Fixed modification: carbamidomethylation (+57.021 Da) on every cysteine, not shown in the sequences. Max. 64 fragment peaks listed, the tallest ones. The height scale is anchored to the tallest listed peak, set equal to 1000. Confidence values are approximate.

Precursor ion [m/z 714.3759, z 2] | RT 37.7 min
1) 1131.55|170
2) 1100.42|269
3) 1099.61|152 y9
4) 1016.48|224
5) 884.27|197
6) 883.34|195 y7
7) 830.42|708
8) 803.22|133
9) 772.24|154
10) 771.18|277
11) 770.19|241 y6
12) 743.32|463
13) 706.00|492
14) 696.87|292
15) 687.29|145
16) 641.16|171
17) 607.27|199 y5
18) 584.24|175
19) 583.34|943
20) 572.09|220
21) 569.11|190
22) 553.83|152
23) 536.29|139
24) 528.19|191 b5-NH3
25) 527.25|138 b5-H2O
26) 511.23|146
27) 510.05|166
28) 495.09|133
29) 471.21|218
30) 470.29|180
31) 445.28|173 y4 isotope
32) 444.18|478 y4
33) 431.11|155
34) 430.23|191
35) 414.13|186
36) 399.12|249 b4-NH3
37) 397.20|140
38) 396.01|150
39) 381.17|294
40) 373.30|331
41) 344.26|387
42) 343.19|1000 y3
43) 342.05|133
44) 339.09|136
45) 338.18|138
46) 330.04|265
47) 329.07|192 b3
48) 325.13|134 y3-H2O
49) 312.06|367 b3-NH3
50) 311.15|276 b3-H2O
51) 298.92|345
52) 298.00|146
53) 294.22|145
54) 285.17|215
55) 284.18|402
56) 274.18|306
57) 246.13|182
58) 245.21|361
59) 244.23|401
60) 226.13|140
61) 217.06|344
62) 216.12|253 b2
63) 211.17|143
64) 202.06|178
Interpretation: QSISEIYYTPVK (99%)
Precursor mass error: +2.0 ppm | Intensity explained: 26% | Bond coverage: 7 of 11 | Source protein: Cell division protein DivIB (divIB, P16655) | Location: 183-194 | Organism: Bacillus subtilis | Measured neutral mass: 1426.737 Da

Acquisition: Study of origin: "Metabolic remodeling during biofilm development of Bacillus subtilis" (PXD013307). The sample was obtained from Bacillus subtilis subsp. subtilis NCIB 3610 = ATCC 6051 = DSM 10. The sample: strain: NCIB 3610; material: pellicle biofilm cells; time: 28 h. Digested with trypsin. For these spectra the fragmentation method was HCD. Fragment masses are of low resolution, good to about 0.5 m/z.